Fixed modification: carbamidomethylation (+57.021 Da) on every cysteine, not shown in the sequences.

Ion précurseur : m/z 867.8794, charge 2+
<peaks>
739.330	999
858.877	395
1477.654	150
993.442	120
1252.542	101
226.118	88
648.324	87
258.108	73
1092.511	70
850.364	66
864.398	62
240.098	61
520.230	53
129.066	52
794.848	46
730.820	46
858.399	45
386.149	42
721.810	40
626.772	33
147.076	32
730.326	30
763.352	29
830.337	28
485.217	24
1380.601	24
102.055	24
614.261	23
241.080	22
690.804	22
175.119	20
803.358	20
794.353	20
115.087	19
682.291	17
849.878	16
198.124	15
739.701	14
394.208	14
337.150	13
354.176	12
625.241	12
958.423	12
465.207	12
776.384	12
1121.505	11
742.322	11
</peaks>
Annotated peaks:
mz,ion
175.12,y(1) +R
520.23,y(4) +GCQ
648.32,y(5) +K
763.35,y(6) +D
864.40,y(7) +T
993.44,y(8) +E
1092.51,y(9) +V
1252.54,y(10) +C
626.77,y(10)++
1380.60,y(11) +Q
690.80,y(11)++
1477.65,y(12) +P
739.33,y(12)++
803.36,y(13)++ +Q
258.11,b(2) +EQ
742.32,b(6)
682.29,y(11)-NH3++
730.33,y(12)-H2O++
730.82,y(12)-NH3++
794.35,y(13)-H2O++
794.85,y(13)-NH3++
240.10,b(2)-H2O
241.08,b(2)-NH3
337.15,b(3)-H2O
465.21,b(4)-H2O
625.24,b(5)-H2O
102.06,a(1)
858.88,p-H2O++
198.12,internal-QP-CO
226.12,internal-QP
354.18,internal-QPQ
386.15,internal-PQC
485.22,internal-PQCV
614.26,internal-PQCVE
Call: EQPQCVETDKGCQR
ID confidence: very strong, 99%
Calculated mass: 1733.7461 Da | Share of listed intensity explained: 89% | Measured neutral mass: 1733.744 Da | Order taken from the database: G11-Q13

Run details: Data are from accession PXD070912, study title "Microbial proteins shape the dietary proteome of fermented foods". Peptides were produced with trypsin as the protease. MS/MS on Orbitrap Exploris 480, fragmentation by HCD.